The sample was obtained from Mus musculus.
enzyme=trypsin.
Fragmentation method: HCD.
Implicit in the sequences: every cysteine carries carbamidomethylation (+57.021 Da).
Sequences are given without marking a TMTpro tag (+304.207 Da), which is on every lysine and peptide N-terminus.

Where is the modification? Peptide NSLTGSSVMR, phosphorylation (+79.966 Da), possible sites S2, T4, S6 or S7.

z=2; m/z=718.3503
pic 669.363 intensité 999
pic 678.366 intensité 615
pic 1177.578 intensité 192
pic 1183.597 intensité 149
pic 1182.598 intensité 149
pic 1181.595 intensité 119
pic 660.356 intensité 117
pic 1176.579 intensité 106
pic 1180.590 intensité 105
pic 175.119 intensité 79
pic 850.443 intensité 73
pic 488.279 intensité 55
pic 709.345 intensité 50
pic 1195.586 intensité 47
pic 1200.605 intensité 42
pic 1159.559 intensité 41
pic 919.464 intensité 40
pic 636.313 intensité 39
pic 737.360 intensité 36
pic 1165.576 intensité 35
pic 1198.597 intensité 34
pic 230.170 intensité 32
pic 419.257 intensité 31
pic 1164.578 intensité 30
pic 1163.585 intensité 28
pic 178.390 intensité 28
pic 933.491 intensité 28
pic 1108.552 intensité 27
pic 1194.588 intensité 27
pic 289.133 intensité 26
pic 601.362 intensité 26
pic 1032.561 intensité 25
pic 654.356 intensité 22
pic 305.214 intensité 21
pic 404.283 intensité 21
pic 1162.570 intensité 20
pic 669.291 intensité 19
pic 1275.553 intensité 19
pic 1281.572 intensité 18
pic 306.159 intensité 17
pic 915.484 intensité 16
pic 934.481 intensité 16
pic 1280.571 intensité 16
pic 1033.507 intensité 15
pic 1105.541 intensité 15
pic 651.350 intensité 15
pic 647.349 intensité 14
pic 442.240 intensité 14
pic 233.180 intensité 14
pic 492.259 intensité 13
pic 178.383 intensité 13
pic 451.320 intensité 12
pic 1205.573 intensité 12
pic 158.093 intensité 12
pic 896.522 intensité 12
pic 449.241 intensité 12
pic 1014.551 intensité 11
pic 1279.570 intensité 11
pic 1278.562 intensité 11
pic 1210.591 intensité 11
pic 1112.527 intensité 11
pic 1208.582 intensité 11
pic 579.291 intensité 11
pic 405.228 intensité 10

The residue carrying it is S2: NS[+79.9663]LTGSSVMR. The site that agrees with y7 at 737.360 and y8 at 850.443 is S2 and not T4. Placement on S2 fits y6 at 636.313, y7 at 737.360 and y8 at 850.443; placement on S6 does not. It is S2, and not S7, that fits y6 at 636.313, y7 at 737.360 and y8 at 850.443.

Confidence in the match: 99%
Peak assignments: 158.093 y1-NH3; 175.119 y1; 289.133 y2-NH3; 305.214 whole tag; 306.159 y2; 405.228 y3; 419.257 b1; 488.279 b2-H3PO4; 492.259 y4; 579.291 y5; 601.362 b3-H3PO4; 636.313 y6; 669.363 precursor-H3PO4^2; 709.345 precursor-H2O^2; 737.360 y7; 850.443 y8; 919.464 y9-H3PO4; 933.491 b7-H3PO4; 934.481 b7-H3PO4 13C; 1032.561 b8-H3PO4; 1112.527 b8-H2O